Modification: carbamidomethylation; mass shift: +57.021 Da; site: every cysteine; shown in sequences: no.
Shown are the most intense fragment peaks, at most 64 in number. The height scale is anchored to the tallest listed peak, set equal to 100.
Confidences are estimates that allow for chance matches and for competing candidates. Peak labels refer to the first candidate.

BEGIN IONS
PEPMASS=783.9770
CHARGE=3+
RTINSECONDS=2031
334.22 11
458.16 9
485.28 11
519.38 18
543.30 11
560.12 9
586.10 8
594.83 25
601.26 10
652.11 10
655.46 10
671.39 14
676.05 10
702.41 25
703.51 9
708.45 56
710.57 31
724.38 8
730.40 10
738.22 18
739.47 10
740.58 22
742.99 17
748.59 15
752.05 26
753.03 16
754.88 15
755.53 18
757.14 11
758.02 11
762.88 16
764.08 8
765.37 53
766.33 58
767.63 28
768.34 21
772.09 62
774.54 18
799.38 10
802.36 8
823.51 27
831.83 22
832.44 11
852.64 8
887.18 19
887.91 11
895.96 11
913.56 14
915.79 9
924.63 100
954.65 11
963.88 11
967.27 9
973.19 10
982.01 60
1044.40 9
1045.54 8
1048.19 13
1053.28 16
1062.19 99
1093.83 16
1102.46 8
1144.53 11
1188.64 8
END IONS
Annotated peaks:
543.30	y4
671.39	y5 +Q
1044.40	y8 +EDE
1188.64	y10 +SG
594.83	y10++
710.57	y12++ +CA
895.96	y15++ +QQD
924.63	y16++ +G
982.01	y17++ +D
1062.19	y18++ +C
708.45	y18+++
560.12	b5
799.38	b7-NH3
973.19	b17++ or y17-H2O++
1102.46	b19++ or y19-H2O++
Match: QVCDGQQDCASGEDEQHCVK
Reliability: 0.99
Modified residues: only the fixed ones
Elemental formula: C89H140N30O39S3
Theoretical neutral mass: 2348.9056 Da
Precursor mass error: +1.5 ppm
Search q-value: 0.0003

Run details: The sample was sourced from Canis lupus familiaris. Conditions of this sample: strain: MDCK; material: extracellular vesicles from conditioned medium; medium: MEM with 5% exosome-depleted FBS; extract: ultracentrifugation pellet, tryptic digest. Proteolysis: trypsin. Instrument: LTQ Orbitrap Elite. Fragment tolerance: 0.5 m/z.